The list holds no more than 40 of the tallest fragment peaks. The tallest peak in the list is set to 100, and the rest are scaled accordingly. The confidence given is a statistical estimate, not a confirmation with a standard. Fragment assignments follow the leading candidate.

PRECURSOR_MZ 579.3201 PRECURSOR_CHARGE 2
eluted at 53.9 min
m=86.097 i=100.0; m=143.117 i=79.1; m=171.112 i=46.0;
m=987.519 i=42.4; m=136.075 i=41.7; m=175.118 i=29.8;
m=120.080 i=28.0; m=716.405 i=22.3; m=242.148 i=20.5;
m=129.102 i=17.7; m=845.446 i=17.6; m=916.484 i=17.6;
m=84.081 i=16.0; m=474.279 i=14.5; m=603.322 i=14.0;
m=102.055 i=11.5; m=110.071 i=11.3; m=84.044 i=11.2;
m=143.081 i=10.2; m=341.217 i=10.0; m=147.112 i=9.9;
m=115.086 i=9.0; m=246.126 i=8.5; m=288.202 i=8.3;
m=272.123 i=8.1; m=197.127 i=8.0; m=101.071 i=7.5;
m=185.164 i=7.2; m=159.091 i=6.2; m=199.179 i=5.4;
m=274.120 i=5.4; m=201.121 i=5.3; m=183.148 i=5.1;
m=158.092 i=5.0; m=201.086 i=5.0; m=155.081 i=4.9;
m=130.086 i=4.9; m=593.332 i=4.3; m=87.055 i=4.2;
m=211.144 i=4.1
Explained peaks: 175.118 -> y1 | 288.202 -> y2 | 474.279 -> y3 | 603.322 -> y4 | 716.405 -> y5 | 845.446 -> y6 | 916.484 -> y7 | 987.519 -> y8 | 171.112 -> b2 | 242.148 -> b3 | 158.092 -> y1-NH3 | 143.117 -> a2 | 115.086 -> internal-AA-CO | 143.081 -> internal-AA | 201.086 -> internal-AE | 272.123 -> internal-AAE | 84.044 -> immonium E-H2O | 86.097 -> immonium L/I | 102.055 -> immonium E | 159.091 -> immonium W
Matches:
  AVAAELEWIR, probability 99%
Molecular formula: C53H84N14O15
Calculated monoisotopic mass: 1156.6241 Da
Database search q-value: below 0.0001
Protein: ABC transporter domain-containing protein (PHATRDRAFT_41857, B7FUW2)
Species: Phaeodactylum tricornutum
Measured neutral mass: 1156.626 Da
Stretches of unproven order: A1-V2

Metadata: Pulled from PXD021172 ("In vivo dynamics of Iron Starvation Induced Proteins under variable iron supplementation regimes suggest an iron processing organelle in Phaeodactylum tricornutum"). Sample source (organism): Phaeodactylum tricornutum. Recorded for this sample: material: cells. Proteins were proteolysed with trypsin. MS used: Q Exactive Plus.